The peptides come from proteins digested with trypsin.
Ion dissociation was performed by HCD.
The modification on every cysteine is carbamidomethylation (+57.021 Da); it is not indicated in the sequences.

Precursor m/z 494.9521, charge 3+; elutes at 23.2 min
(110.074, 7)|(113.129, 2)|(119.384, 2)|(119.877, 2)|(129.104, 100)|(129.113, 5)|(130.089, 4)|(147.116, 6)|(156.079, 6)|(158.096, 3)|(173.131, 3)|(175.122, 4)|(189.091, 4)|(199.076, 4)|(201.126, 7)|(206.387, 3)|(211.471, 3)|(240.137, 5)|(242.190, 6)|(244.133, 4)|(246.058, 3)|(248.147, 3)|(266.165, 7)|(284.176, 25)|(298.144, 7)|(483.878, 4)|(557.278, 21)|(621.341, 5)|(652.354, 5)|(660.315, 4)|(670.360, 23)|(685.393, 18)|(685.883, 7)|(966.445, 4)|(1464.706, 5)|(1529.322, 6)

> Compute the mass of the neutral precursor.
A neutral mass of 1481.834 Da follows from (m/z − 1.00728) × 3.

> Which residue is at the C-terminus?
K, that is, lysine.

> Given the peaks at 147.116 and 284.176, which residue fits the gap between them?
Between the peaks lies a gap of 137.060, matching histidine (H), for which the residue mass is 137.059.

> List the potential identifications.
IKDTVQKLASDHK
Estimated confidence: 0.99
Could also be: nothing close

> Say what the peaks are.
129.104: y(1)-H2O; 284.176: y(2); 670.360: y(6); 557.278: y(5); 685.393: b(6); 110.074: imm. H; 266.165: y(2)-H2O; 242.190: b(2); 147.116: y(1); 621.341: y(11)++; 652.354: y(6)-H2O; 130.089: y(1)-NH3

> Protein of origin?
E3 ubiquitin-protein transferase RMND5A (RMND5A, Q9H871), residues 68 to 80; number of other genes with the same peptide: 1.

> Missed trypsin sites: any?
Uncut after K2 and K7; total 2.

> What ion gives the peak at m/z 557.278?
For m/z 557.278, the assignment is y(5): the last 5 residues (ASDHK), charge 1+.

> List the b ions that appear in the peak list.
b2 and b6.